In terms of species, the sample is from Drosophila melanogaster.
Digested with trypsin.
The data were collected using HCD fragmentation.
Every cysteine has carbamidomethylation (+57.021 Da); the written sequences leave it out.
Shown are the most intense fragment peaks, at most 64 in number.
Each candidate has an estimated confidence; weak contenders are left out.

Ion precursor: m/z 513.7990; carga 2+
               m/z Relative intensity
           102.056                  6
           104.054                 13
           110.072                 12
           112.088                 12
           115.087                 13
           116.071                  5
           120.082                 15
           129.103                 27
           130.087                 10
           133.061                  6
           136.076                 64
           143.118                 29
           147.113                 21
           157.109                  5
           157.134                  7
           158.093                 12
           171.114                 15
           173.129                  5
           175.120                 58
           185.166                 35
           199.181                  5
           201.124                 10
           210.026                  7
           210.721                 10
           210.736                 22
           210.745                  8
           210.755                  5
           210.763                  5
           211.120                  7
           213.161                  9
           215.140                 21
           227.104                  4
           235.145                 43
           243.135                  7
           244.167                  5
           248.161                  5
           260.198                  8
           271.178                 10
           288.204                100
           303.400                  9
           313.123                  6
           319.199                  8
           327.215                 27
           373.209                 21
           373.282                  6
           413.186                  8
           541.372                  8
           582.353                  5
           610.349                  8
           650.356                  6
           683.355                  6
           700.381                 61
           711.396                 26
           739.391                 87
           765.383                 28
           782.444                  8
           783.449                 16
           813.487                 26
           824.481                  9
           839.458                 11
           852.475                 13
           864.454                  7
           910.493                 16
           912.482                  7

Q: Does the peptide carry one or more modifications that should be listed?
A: Nope.

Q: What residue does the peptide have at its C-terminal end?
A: R (arginine).

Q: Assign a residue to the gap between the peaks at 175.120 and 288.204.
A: The gap equals 113.084 and corresponds to leucine or isoleucine (L/I), which has a residue mass of 113.084.

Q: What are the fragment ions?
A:
175.120  y1
288.204  y2
700.381  y5
171.114  b2
327.215  b3
610.349  b5
739.391  b6
852.475  b7
157.109  y1-H2O
158.093  y1-NH3
271.178  y2-NH3
683.355  y5-NH3
839.458  y6-NH3
910.493  y7-NH3
143.118  a2
582.353  a5
711.396  a6
824.481  a7
215.140  internal-EI-CO
243.135  internal-EI
413.186  internal-PWE
102.056  immonium E
112.088  immonium R-NH3

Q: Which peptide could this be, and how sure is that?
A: VARPWEIR
Probability correct: 98%

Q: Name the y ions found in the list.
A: y1, y2 and y5.

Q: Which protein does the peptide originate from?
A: NADH-ubiquinone oxidoreductase 75 kDa subunit, mitochondrial (ND-75, Q94511), residues 253 to 260; the same sequence is also encoded elsewhere (other genes: 1).

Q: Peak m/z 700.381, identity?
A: m/z 700.381 is due to y5, that is, the last 5 residues (PWEIR), charge 1+.

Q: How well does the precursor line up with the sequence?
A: Taking 513.7958 as the calculated m/z, the error equals +6.2 ppm.